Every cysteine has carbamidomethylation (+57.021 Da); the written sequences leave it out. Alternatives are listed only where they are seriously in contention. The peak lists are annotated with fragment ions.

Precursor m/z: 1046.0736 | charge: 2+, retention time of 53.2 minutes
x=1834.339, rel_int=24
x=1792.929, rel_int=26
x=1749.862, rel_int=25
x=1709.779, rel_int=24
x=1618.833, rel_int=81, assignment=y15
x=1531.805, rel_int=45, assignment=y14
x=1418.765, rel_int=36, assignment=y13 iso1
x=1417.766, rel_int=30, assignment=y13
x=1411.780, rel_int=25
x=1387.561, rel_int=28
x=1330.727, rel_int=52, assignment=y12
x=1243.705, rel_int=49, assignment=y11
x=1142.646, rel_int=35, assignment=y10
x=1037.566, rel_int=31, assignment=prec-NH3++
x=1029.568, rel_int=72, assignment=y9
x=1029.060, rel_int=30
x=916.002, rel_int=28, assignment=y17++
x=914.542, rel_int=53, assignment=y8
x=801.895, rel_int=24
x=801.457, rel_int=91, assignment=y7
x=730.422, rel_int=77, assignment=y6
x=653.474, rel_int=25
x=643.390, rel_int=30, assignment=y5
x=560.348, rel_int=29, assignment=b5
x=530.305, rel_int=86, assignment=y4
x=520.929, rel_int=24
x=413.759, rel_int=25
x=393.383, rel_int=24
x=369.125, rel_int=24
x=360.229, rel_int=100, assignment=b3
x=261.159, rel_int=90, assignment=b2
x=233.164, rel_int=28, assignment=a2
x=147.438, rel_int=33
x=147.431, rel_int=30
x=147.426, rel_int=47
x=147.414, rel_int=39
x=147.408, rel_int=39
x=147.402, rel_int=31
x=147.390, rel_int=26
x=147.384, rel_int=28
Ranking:
1. LFVLSNSSTLDLASINLQR	99%
PTMs: none
Elemental formula: C92H155N25O30
Theoretical neutral mass: 2090.1372 Da
Backbone bonds with an ion: 14 of 18

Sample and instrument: Recorded for this sample: run type: standard. The data were collected using HCD fragmentation. These are synthetic peptides, not a digest.